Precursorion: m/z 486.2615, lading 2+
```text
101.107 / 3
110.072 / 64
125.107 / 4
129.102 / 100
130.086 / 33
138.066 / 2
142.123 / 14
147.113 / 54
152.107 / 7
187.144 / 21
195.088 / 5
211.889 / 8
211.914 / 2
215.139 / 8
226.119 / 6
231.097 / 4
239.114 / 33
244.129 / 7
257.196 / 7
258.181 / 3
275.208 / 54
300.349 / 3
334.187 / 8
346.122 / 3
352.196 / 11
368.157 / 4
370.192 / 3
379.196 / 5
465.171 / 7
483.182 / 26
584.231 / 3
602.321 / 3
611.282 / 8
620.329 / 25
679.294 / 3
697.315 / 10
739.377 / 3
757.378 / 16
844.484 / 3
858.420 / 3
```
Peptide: LTHTEDKK, confident, 99%
Elemental formula: C41H70N12O15
Cleavages seen: 5 of 7
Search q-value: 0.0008
Peak labels: 101.107 is Imm-K, 110.072 is Imm-H, 129.102 is y1-H2O, 130.086 is y1-NH3, 147.113 is y1, 187.144 is a2, 215.139 is b2, 231.097 is internal TE, 239.114 is internal TH, 244.129 is internal DK, 257.196 is y2-H2O, 258.181 is y2-NH3, 275.208 is y2, 334.187 is b3-H2O, 346.122 is internal TED, 352.196 is b3, 368.157 is internal HTE, 370.192 is y6-H2O²⁺, 379.196 is y6²⁺, 483.182 is internal HTED, 602.321 is y5-H2O, 620.329 is y5, 697.315 is b6, 739.377 is y6-H2O, 757.378 is y6, 858.420 is y7

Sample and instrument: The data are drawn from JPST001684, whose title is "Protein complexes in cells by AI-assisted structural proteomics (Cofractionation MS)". Species: Bacillus subtilis subsp. subtilis str. 168. Sample conditions: strain: 168. The peptides result from digestion with trypsin. What were the spectra measured on? Q Exactive.